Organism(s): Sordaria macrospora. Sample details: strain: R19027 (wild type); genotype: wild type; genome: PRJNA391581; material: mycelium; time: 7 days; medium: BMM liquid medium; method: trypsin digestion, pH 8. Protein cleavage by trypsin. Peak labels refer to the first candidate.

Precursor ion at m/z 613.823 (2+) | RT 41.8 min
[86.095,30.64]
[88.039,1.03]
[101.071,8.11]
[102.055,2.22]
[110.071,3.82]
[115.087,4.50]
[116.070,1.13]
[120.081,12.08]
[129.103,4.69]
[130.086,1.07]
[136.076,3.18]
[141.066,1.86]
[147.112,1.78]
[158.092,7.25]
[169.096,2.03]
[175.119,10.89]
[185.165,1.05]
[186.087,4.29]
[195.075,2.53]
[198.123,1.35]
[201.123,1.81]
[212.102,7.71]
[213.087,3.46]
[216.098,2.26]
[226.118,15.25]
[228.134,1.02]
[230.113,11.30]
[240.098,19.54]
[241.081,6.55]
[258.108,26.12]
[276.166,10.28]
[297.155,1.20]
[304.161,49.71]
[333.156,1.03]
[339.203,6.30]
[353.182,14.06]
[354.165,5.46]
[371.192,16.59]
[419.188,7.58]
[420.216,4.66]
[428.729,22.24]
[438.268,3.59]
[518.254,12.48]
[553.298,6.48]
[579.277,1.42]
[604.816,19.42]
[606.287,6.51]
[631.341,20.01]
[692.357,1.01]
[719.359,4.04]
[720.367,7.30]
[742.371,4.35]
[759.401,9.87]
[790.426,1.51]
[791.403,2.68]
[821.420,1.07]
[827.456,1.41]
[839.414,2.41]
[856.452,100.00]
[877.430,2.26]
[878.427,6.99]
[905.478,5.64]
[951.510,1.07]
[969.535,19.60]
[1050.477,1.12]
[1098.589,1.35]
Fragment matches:
ion	m/z
y1 +R	175.119
y2 +E	304.161
y3 +D	419.188
y4 +V	518.254
y5 +L	631.341
y6 +Q	759.401
y7 +P	856.452
y7^2	428.729
y8 +L	969.535
b2 +QE	258.108
b3 +L	371.192
y1-NH3	158.092
y6-NH3	742.371
y7-NH3^2	420.216
b2-H2O	240.098
b2-NH3	241.081
b3-H2O	353.182
b3-NH3	354.165
b5-NH3	579.277
b6-NH3	692.357
b8-H2O	905.478
a1	101.071
a2	230.113
p-H2O^2	604.816
internal-PQ-CO	198.123
internal-PQ	226.118
internal-LPQ	339.203
internal-PQLV	438.268
internal-PQLVD	553.298
imm. L/I	86.095
imm. D	88.039
imm. E	102.055
Match: QELPQLVDER - almost certain, 99%
PTMs: none | Chemical formula: C52H87N15O19 | Monoisotopic mass: 1225.6303 Da | Matched intensity: 81% | Cleavages seen: 8 of 9 | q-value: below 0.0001